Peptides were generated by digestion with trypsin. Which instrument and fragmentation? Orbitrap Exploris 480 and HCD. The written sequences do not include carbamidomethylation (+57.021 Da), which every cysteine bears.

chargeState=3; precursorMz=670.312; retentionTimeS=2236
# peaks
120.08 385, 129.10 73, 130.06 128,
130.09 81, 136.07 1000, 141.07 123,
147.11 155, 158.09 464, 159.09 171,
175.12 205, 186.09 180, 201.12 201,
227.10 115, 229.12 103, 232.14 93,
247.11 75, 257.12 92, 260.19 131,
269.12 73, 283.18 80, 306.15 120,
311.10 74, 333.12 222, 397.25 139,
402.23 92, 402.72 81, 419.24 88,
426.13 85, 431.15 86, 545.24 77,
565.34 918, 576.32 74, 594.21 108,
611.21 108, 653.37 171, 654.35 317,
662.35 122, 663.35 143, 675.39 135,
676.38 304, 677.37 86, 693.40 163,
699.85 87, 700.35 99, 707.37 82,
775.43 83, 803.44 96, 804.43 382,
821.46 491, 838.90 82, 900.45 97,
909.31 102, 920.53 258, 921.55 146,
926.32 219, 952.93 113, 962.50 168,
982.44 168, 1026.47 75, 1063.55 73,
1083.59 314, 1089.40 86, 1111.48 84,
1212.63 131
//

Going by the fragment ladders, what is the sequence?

The precursor at m/z 670.312 with charge 3+ has a neutral mass of 2007.914 Da.

y series, read from the C-terminus, beginning at water plus a proton (19.018):
y1 147.11: +128.09 = K
y2 260.19: +113.08 = L/I
y3 397.25: +137.06 = H
y5 565.34: +168.09 = a gap that may be A + P (this step gives no order)
y6 693.40: +128.06 = Q
y7 821.46: +128.06 = Q
y8 920.53: +99.07 = V
y9 1083.59: +163.06 = Y
y10 1212.63: +129.04 = E
How far from the last y ion to MH+? 796.29 = an open gap

b ladder (N-terminus first), start = proton (1.007):
b2 186.09: +185.08 = a gap that may be A + N, or G + Q (this step gives no order)
b3 333.12: +147.03 = M(+15.99)
b5 611.21: +278.09 = a gap that may be D + Y, or F + M, or M + M(+15.99) (this step gives no order)
b7 926.32: +315.11 = a gap that may be E + W (this step gives no order)
b8 1089.40: +163.08 = Y

From b 611.21, y 1212.63 and the neutral mass: 186.09 = W

From these steps alone: <185.08>M[Oxidation]<278.09>WEYVQQ<168.09>HLK. L stands for leucine or isoleucine, which have the same mass.

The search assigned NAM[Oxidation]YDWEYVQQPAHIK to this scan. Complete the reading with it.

NA weighs 185.080, for the gap of 185.08.
YD weighs 278.090, for the gap of 278.09.
PA weighs 168.090, for the gap of 168.09.
The peptide's calculated mass is 2007.915 Da.

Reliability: 0.99
Peak annotations: {"imm(Y)": 136.07, "y5": 565.34, "y7": 821.46, "a2": 158.09, "y7-NH3": 804.43, "y9": 1083.59, "y6-NH3": 676.38, "y8": 920.53, "b3": 333.12, "b7": 926.32, "b2": 186.09, "imm(W)": 159.09, "y6": 693.40, "y1": 147.11, "y3": 397.25, "y10": 1212.63, "y2": 260.19, "internal-PAH": 306.15, "b5": 611.21, "b7-NH3": 909.31, "y11^2 iso1": 700.35, "internal-QQ": 257.12, "internal-PAHI": 419.24, "y11^2": 699.85, "internal-DWE": 431.15, "b8": 1089.40, "internal-M[Oxidation]YD": 426.13, "y13^2": 838.90, "y7-NH3^2": 402.72, "y1-NH3": 130.09, "y5^2": 283.18, "internal-M[Oxidation]Y": 311.10, "y1-H2O": 129.10, "b3-CH4SO": 269.12}